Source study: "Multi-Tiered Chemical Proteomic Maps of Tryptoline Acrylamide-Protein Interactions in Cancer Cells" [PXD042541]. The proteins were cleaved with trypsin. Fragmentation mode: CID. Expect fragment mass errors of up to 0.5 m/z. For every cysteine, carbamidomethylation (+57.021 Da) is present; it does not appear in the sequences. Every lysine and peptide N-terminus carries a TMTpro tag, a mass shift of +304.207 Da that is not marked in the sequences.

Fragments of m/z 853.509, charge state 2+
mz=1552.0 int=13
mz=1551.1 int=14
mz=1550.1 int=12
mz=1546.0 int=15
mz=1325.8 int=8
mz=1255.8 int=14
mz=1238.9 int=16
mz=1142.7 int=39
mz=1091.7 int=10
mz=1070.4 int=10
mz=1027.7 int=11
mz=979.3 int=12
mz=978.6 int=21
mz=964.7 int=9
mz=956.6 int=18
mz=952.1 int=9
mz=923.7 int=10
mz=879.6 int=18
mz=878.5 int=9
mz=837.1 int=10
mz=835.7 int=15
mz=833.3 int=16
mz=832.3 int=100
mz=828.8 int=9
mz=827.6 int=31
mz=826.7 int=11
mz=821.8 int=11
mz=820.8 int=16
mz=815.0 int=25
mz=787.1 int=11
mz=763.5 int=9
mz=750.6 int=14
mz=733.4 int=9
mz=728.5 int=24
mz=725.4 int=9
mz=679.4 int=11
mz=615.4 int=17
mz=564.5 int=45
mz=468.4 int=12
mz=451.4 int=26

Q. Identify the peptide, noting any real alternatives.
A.
  YFIVEADIK - almost certain, 99%

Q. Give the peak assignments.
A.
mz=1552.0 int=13 ?
mz=1551.1 int=14 ?
mz=1550.1 int=12 ?
mz=1546.0 int=15 ?
mz=1325.8 int=8 ?
mz=1255.8 int=14 b8
mz=1238.9 int=16 y8
mz=1142.7 int=39 b7
mz=1091.7 int=10 y7
mz=1070.4 int=10 ?
mz=1027.7 int=11 b6
mz=979.3 int=12 ?
mz=978.6 int=21 y6
mz=964.7 int=9 ?
mz=956.6 int=18 b5
mz=952.1 int=9 ?
mz=923.7 int=10 ?
mz=879.6 int=18 y5
mz=878.5 int=9 ?
mz=837.1 int=10 ?
mz=835.7 int=15 ?
mz=833.3 int=16 ?
mz=832.3 int=100 ?
mz=828.8 int=9 ?
mz=827.6 int=31 b4
mz=826.7 int=11 ?
mz=821.8 int=11 ?
mz=820.8 int=16 ?
mz=815.0 int=25 ?
mz=787.1 int=11 ?
mz=763.5 int=9 ?
mz=750.6 int=14 y4
mz=733.4 int=9 ?
mz=728.5 int=24 b3
mz=725.4 int=9 ?
mz=679.4 int=11 y3
mz=615.4 int=17 b2
mz=564.5 int=45 y2
mz=468.4 int=12 b1
mz=451.4 int=26 y1

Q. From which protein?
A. SKA complex subunit 1 (SKA1, Q96BD8), residues 209 to 217.

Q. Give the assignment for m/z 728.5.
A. The peak at m/z 728.5 is b3: the first 3 residues (YFI), charge 1+.

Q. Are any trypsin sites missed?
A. The peptide contains none.